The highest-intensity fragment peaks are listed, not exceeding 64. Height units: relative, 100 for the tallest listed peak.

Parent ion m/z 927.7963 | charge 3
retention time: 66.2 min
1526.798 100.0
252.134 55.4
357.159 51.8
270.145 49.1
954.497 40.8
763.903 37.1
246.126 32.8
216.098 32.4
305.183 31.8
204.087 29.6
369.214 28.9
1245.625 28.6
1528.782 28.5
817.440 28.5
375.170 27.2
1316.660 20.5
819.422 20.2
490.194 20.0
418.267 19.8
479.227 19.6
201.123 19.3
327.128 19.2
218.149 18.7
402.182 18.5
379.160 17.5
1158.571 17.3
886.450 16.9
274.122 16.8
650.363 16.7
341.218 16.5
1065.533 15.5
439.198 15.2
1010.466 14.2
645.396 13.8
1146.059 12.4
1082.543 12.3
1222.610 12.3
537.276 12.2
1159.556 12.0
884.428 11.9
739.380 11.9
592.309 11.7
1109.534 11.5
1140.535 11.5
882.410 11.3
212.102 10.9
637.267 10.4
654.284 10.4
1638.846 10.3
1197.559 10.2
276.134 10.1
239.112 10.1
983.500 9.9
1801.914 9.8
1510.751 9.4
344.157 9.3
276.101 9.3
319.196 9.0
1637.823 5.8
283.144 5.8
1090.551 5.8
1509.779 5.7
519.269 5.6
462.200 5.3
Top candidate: VTC(+71.04)VQSQYFQPLAYQHGDQVLSAK (moderate)
Ions assigned: 201.12 is b2 | 216.10 is int(QS) | 218.15 is y2 | 246.13 is int(C(+71.04)V-CO) | 274.12 is int(C(+71.04)V) | 276.10 is int(TC(+71.04)) | 276.13 is int(FQ) | 305.18 is y3 | 341.22 is int(QVL) | 344.16 is int(QSQ) | 357.16 is b3-H2O | 375.17 is b3 | 379.16 is int(SQY) | 402.18 is int(C(+71.04)VQ) | 418.27 is y4 | 439.20 is int(QYF) | 645.40 is y6 | 763.90 is y14++ | 817.44 is y8 | 819.42 is y15-NH3++ | 954.50 is y9 | 1065.53 is y10-NH3 | 1090.55 is y19++ | 1146.06 is y20-NH3++ | 1245.63 is y11 | 1316.66 is y12 | 1509.78 is y14-NH3 | 1526.80 is y14 | 1637.82 is y15-NH3 | 1801.91 is y16

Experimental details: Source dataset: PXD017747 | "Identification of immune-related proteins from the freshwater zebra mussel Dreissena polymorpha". Biological source: Dreissena polymorpha. The digesting enzyme was trypsin. MS instrument: Q Exactive HF.